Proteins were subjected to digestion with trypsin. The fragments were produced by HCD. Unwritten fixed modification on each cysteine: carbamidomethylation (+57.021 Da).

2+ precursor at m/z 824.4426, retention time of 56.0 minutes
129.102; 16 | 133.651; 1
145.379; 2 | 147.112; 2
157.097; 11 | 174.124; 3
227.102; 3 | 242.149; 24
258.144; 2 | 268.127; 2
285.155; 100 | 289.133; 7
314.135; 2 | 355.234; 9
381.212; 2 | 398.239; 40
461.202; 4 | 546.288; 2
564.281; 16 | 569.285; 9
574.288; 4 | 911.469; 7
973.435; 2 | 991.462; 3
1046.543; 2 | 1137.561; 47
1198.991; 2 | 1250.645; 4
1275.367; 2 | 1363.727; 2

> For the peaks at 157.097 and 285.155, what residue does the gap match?
Observed 128.058, residue mass 128.059, matched to glutamine (Q).

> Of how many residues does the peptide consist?
13 residues.

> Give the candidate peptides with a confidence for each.
(carb)-LQLLPESFICKEK [confident]

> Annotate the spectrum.
a1+ (129.102), y1+ (147.112), b1+ (157.097), int(PE) (227.102), int(QL) (242.149), y2-H2O+ (258.144), b2-NH3+ (268.127), b2+ (285.155), int(CK) (289.133), int(PES) (314.135), int(QLL) (355.234), b3-NH3+ (381.212), b3+ (398.239), int(PESF) (461.202), y4+ (564.281), y9++ (569.285), int(PESFI) (574.288), y7+ (911.469), y9+ (1137.561), y10+ (1250.645), y11+ (1363.727)

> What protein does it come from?
F-box only protein 7 (FBXO7, Q9Y3I1), residues 277 to 289.

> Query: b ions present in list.
b1, b2 and b3.